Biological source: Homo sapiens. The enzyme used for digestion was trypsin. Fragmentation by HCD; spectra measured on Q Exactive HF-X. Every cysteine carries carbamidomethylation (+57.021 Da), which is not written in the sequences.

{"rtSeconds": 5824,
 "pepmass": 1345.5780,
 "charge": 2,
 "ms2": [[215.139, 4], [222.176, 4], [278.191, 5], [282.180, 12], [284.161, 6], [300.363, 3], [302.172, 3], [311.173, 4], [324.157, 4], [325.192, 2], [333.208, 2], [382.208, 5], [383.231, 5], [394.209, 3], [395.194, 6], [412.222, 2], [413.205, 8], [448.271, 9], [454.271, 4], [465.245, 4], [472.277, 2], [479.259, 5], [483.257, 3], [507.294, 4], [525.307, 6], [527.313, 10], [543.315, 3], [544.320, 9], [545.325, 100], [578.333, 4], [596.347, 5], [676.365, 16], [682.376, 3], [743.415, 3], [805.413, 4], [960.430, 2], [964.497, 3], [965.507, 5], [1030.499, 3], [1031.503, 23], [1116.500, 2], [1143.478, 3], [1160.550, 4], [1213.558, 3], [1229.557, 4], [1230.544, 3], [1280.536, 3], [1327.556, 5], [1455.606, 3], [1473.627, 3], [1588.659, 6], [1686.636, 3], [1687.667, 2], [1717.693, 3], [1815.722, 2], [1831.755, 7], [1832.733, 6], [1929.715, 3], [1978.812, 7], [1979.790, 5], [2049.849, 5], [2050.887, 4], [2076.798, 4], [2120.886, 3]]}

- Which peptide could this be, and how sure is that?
  TLSVAAAFNEDEDS[Phospho]EPEEMPPEAK[Label:2H(4)]
Assignment confidence: secure, 99%
Alternatives: none found

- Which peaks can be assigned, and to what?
  y5 at 545.325, y9 at 1031.503, y6 at 676.365, y5-H2O at 527.313, y4 at 448.271, y17-H3PO4 at 1978.812, y16-H3PO4 at 1831.755, b6-H2O at 525.307, b3-H2O at 284.161, y14-H3PO4 at 1588.659, PPEA internal at 395.194, b4-H2O at 383.231, b7-H2O at 596.347, y18-H3PO4 at 2049.849, y11 at 1327.556, b5-H2O at 454.271, y7 at 805.413, PPE internal at 324.157, y10 at 1160.550, y17 at 2076.798, b2 at 215.139, y11-H3PO4 at 1229.557, y2 at 222.176, b6 at 543.315, b3 at 302.172, y16 at 1929.715, y13-H3PO4 at 1473.627, y19-H3PO4 at 2120.886, y14 at 1686.636, b8-H2O at 743.415, b5 at 472.277, y3-H2O at 333.208